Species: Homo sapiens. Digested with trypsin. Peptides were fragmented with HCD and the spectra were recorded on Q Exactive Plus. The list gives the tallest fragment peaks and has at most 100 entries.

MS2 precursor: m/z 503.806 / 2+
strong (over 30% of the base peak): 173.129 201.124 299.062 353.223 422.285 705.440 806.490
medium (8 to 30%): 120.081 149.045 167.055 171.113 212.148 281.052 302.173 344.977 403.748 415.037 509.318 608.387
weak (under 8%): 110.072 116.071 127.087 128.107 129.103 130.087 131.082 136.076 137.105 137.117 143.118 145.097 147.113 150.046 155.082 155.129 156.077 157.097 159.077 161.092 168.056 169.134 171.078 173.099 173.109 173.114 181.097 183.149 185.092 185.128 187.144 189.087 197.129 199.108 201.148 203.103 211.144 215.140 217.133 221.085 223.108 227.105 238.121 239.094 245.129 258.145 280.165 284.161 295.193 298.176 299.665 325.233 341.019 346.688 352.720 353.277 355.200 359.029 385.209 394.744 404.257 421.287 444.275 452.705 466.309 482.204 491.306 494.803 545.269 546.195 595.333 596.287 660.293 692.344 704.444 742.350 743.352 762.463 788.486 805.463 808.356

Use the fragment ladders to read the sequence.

Given a precursor m/z of 503.806 and a charge of 2+, the neutral mass equals 1005.597 Da.

Beginning at water plus a proton (19.018), read the y ions from the C-terminus:
y1 155.129: +136.111 = K(+8.01)
y2 212.148: +57.019 = G
y3 325.233: +113.085 = L/I
y4 422.285: +97.052 = P
y5 509.318: +87.033 = S
y6 608.387: +99.069 = V
y7 705.440: +97.053 = P
y8 806.490: +101.050 = T
Beyond the last y ion, up to the whole peptide (MH+): 200.11 = possibly L/I + S, or T + V

b series from the N-terminal end, starting value H+ (1.007):
b2 201.124: +200.117 = possibly L/I + S, or T + V
b3 302.173: +101.049 = T

What the steps support is <gap 200.117>TPVSPLGK(+8.01); they leave the rest open. Leu and Ile weigh the same, so both are written L.

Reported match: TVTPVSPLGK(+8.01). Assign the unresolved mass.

200.117: TV, 200.116 by calculation
Calculated mass 1005.595 Da; observed 1005.597 Da.

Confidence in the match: 99%
Marked peaks:
y1	155.129
y2	212.148
y3	325.233
y4	422.285
y5	509.318
y6	608.387
y7	705.440
y7^2	353.223
y8	806.490
y8^2	403.748
b2	201.124
b3	302.173
y1-H2O	137.117
y5-H2O	491.306
y8-H2O^2	394.744
y9-H2O^2	444.275
b3-H2O	284.161
a2	173.129
p-H2O^2	494.803
int. LG-CO	143.118
int. SP-CO	157.097
int. PV-CO	169.134
int. LG	171.113
int. TP-H2O	181.097
int. PL-CO	183.149
int. SP	185.092
int. PV	197.129
int. TP	199.108
int. PL	211.144
int. VTP-H2O	280.165
int. VTP	298.176
int. SPLG	355.200
int. TPVS	385.209